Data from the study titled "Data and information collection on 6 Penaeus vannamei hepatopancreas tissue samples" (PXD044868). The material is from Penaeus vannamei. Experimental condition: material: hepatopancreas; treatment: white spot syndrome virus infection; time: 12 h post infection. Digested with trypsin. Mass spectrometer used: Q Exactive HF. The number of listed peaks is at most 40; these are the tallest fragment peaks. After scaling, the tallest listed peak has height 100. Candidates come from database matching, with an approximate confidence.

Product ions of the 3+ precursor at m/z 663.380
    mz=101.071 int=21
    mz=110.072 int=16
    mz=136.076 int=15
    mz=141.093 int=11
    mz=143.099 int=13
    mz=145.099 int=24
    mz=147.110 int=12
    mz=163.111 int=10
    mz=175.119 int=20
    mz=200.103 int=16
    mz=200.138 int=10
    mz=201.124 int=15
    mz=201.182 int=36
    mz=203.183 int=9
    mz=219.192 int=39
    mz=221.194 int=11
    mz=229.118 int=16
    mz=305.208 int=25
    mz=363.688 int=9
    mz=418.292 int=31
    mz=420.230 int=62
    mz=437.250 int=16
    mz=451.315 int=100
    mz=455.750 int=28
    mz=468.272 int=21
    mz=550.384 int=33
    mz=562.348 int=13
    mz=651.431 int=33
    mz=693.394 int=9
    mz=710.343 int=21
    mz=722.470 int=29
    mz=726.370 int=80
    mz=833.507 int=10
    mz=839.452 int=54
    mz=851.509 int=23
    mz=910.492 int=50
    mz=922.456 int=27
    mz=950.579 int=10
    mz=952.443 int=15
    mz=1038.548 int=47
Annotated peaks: 101.071: Q immonium; 136.076: Y immonium; 200.103: int AQ; 201.124: int TV; 229.118: int VE; 451.315: y1; 468.272: b1; 550.384: y2; 651.431: y3; 722.470: y4; 726.370: b4; 833.507: y5-H2O; 839.452: b5; 851.509: y5; 910.492: b6; 950.579: y6; 1038.548: b7
Interpretation: [iTRAQ8plex]-YGSNLAQVEATVK[iTRAQ8plex]
How sure: almost certain, 99%
Monoisotopic mass: 1987.1200 Da
Bond coverage: 10 of 12
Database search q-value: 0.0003
Protein match: Putative spectrin beta chain, non-erythrocytic 2 isoform X3 (C7M84_025115, A0A423TZ36)
Position in protein: 344-356
Stretches of unproven order: G2-N4